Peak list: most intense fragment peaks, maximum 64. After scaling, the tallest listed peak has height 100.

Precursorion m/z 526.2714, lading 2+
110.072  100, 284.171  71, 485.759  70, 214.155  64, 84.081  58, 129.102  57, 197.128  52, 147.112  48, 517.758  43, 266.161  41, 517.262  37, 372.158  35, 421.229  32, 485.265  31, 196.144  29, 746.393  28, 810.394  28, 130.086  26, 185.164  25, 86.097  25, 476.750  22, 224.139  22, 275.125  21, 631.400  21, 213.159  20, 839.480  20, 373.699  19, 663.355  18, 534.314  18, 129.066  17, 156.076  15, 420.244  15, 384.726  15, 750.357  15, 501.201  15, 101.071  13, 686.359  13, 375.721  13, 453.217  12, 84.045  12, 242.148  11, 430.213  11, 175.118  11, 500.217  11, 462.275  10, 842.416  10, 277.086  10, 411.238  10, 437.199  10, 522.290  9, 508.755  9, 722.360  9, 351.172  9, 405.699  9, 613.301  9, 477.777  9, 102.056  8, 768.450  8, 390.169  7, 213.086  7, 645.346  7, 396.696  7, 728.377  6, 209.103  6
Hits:
#1 QIM(+15.99)ELHHK	99%
Modifications: oxidation on M3; Elemental formula: C45H74N14O13S; Calculated mass: 1050.5280 Da; Error: +0.2 ppm; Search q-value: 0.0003
Marked peaks: 110.072 imm. H | 284.171 y2 | 214.155 a2 | 84.081 imm. K-NH3 | 129.102 y1-H2O | 147.112 y1 | 517.758 prec-NH3++ | 266.161 y2-H2O | 517.262 prec-H2O++ | 372.158 b3-NH3 | 421.229 y3 | 746.393 y6-CH4SO | 810.394 y6 | 130.086 y1-NH3 | 86.097 imm. L/I | 224.139 b2-H2O | 275.125 internal HH | 373.699 y6-CH4SO++ | 663.355 y5 | 534.314 y4 | 750.357 b6-H2O | 501.201 b4-NH3 | 101.071 a1 | 453.217 b7++ | 84.045 imm. E-H2O | 242.148 b2 | 500.217 b4-H2O | 277.086 internal M(+15.99)E | 405.699 y6++ | 613.301 b5-H2O | 102.056 imm. E | 390.169 internal IM(+15.99)E | 645.346 y5-H2O | 396.696 y6-H2O++

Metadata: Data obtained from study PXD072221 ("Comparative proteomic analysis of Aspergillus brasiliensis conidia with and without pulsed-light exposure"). Species: Aspergillus brasiliensis CBS 101740. Conditions of this sample: strain: CBS 101740; material: conidia; treatment: pulsed light; dose: 1.24 J/cm2. Digest: trypsin. The peptides were measured on Q Exactive HF.